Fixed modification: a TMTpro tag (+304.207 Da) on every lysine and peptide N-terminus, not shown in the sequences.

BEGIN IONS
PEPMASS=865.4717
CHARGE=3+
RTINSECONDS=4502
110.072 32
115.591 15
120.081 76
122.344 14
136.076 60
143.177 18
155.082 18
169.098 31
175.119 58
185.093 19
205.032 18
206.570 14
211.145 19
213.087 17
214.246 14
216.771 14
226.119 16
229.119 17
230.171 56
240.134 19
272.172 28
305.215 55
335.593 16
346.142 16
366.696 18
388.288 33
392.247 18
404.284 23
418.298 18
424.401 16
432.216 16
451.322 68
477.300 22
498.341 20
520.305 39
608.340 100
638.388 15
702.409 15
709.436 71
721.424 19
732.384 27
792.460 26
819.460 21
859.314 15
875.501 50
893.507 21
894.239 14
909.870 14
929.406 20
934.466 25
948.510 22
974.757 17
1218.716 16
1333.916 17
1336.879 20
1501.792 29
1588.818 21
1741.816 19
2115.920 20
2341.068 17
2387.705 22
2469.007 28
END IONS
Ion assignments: y_1 +R (175.119), y_7 (819.460), y_14 (1501.792), y_15 +S (1588.818), b_2 +TA (477.300), b_3 +M (608.340), b_4 +I (721.424), b_5 +A (792.460), b_6 +T (893.507), b_6-H2O (875.501), PAA internal (240.134), tag ion (305.215)
Assignment: TAMIATISPAASNIEETLSTLR (confidence 0.90)
Mods: only the fixed ones
Theoretical neutral mass: 2593.3958 Da
Error: -1.0 ppm
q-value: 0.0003
Protein: Kinesin-like protein KIF14 (KIF14, Q15058)
Organism: Homo sapiens
Neutral mass: 2593.393 Da
Residues whose order the peaks leave open: T1-A2, P9-E15, E16-L21

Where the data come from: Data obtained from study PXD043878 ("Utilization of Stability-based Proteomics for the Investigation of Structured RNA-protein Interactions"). Taxonomy: Homo sapiens. Sample details: strain: LNCaP; material: nuclear lysate. Proteolytic enzyme: trypsin. Instrument = Orbitrap Exploris 480; fragmentation = HCD.